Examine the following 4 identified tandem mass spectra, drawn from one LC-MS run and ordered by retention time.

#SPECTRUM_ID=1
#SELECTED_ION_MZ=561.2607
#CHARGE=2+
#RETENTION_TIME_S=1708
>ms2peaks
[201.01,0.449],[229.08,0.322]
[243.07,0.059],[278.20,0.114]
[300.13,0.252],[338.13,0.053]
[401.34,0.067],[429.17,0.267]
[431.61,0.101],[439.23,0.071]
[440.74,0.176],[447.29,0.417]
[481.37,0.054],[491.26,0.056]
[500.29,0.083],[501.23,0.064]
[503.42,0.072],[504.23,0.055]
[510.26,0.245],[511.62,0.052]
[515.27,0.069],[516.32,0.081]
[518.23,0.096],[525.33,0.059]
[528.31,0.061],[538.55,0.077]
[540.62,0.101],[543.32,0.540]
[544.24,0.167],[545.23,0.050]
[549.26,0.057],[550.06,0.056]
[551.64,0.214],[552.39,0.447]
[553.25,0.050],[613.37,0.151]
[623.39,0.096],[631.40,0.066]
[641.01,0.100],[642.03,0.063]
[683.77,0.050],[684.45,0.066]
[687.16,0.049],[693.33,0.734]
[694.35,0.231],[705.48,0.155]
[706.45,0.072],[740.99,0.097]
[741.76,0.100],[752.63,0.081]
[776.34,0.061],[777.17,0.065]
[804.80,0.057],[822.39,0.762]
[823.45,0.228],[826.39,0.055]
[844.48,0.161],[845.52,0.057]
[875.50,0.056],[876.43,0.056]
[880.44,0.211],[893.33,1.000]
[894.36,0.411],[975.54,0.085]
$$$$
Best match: DLAEN(+0.98)SNVMK
Posterior probability: 90%
Alternatives: DLAENSN(+0.98)VMK - 5%
Theoretical neutral mass: 1120.5070 Da
Peak labels, taking the likeliest candidate:
ion	m/z
a2	201.01
b2	229.08
y2	278.20
b3	300.13
a4	401.34
b4	429.17
y8++	447.29
y4	491.26
b5	544.24
b5 isotope	545.23
precursor-H2O++	552.39
b6	631.40
y6	693.33
y6 isotope	694.35
y7	822.39
y7 isotope	823.45
b8-H2O	826.39
b8	844.48
b8 isotope	845.52
y8-NH3	876.43
y8	893.33
y8 isotope	894.36
b9	975.54

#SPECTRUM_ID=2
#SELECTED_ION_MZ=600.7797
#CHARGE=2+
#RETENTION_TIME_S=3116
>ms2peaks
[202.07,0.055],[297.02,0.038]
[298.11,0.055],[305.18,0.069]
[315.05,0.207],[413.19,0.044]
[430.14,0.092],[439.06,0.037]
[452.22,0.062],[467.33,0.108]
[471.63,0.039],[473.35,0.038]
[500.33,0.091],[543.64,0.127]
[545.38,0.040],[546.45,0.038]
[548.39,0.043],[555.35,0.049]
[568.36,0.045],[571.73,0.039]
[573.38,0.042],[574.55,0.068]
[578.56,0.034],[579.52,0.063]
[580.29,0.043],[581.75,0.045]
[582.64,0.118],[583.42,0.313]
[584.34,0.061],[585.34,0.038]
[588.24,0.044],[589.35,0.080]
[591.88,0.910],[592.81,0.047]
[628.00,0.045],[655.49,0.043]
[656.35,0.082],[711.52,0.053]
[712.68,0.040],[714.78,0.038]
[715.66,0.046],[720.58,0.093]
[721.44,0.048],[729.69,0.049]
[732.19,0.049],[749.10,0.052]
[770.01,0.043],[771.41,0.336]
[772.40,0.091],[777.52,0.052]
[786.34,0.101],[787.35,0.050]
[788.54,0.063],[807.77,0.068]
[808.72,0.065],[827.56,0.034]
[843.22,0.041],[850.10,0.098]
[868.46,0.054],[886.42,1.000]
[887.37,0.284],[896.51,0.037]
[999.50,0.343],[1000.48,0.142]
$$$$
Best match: NSLDN(+0.98)GFFSAK
Posterior probability: 99%
Alternatives: n/a
Theoretical neutral mass: 1199.5459 Da
Peak labels:
ion	m/z
b2	202.07
b3-NH3	298.11
y3	305.18
b3	315.05
b4-NH3	413.19
b4	430.14
y4	452.22
y9++	500.33
y10++	543.64
precursor-H2O++	591.88
y6	656.35
y7	771.41
y7 isotope	772.40
y8	886.42
y8 isotope	887.37
b8	896.51
y9	999.50
y9 isotope	1000.48

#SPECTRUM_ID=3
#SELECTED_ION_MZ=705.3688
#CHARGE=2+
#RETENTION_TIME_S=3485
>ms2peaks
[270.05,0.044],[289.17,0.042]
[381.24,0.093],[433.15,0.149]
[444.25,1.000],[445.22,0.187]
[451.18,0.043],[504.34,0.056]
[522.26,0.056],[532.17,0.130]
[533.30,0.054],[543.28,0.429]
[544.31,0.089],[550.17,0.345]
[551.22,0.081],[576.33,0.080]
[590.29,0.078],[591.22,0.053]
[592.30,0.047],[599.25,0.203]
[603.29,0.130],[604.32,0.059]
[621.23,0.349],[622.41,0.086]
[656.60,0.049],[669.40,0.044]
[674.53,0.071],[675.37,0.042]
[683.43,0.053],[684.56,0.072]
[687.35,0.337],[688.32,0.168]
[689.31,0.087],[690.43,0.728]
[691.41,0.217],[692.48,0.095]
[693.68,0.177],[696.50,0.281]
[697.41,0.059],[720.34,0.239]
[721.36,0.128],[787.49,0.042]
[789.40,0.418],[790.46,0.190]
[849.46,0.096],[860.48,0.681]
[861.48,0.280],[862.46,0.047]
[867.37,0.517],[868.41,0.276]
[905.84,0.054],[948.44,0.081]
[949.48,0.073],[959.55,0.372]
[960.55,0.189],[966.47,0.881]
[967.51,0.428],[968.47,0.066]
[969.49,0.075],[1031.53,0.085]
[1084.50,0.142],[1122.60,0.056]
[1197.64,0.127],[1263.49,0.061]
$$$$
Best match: N(+0.98)ATYVAVFVPAEK
Posterior probability: 98%
Alternatives: n/a
Theoretical neutral mass: 1408.7238 Da
Peak labels:
ion	m/z
b3-H2O	270.05
b4-H2O	433.15
y4	444.25
y4 isotope	445.22
b4	451.18
a5	522.26
b5-H2O	532.17
y5	543.28
y5 isotope	544.31
b5	550.17
b5 isotope	551.22
b6-H2O	603.29
b6	621.23
b6 isotope	622.41
y6	690.43
y6 isotope	691.41
precursor-H2O++	696.50
b7	720.34
b7 isotope	721.36
y7	789.40
y7 isotope	790.46
b8-H2O	849.46
y8	860.48
y8 isotope	861.48
b8	867.37
b8 isotope	868.41
b9-H2O	948.44
y9	959.55
y9 isotope	960.55
b9	966.47
b9 isotope	967.51
y10	1122.60
b12	1263.49

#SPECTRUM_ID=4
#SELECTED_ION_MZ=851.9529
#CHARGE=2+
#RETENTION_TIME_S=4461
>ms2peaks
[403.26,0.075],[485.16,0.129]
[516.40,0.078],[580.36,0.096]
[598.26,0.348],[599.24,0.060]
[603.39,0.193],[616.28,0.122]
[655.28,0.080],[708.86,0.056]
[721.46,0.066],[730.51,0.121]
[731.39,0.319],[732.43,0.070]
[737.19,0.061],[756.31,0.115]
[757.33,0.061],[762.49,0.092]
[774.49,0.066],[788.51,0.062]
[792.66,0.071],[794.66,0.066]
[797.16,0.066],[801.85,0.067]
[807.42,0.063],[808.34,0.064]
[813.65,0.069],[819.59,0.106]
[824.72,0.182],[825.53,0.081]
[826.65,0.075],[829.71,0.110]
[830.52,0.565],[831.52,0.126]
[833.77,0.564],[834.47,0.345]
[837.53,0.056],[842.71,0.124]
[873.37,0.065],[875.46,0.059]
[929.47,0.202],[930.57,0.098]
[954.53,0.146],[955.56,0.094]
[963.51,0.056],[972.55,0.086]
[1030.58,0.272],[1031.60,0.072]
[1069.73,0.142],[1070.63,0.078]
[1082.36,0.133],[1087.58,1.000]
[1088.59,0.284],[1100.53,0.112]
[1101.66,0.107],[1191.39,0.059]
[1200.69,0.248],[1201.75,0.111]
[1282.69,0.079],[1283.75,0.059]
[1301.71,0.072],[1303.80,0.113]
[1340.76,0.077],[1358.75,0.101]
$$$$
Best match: N(+0.98)GATGTIGTVVQSLVER
Posterior probability: 98%
Alternatives: n/a
Theoretical neutral mass: 1701.8897 Da
Peak labels:
ion	m/z
y3	403.26
b6-H2O	485.16
y4	516.40
b7-H2O	598.26
y5	603.39
b7	616.28
b8-H2O	655.28
y14++	730.51
y6	731.39
y6 isotope	732.43
b9-H2O	756.31
b9	774.49
y16++	794.66
y7	830.52
y7 isotope	831.52
b10	873.37
y8	929.47
y8 isotope	930.57
b11-H2O	954.53
b11-H2O isotope	955.56
b11	972.55
y9	1030.58
y9 isotope	1031.60
y10	1087.58
y10 isotope	1088.59
b12	1100.53
y11	1200.69
y11 isotope	1201.75
b14-H2O	1282.69
y12	1301.71
y13-H2O	1340.76
y13	1358.75

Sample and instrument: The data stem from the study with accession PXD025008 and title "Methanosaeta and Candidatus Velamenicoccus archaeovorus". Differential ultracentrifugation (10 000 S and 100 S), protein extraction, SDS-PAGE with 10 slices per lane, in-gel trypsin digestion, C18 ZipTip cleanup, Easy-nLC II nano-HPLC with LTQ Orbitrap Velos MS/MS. Conditions of this sample: run type: fraction series; organism: Methanosaeta and Candidatus Velamenicoccus archaeovorus (enrichment culture); material: cells; medium: methanogenic medium with limonene as carbon source; fraction: gel slice 01. Enzyme: trypsin. Run on LTQ Orbitrap Velos, fragmented with CID. Expect fragment mass errors of up to 0.5 m/z.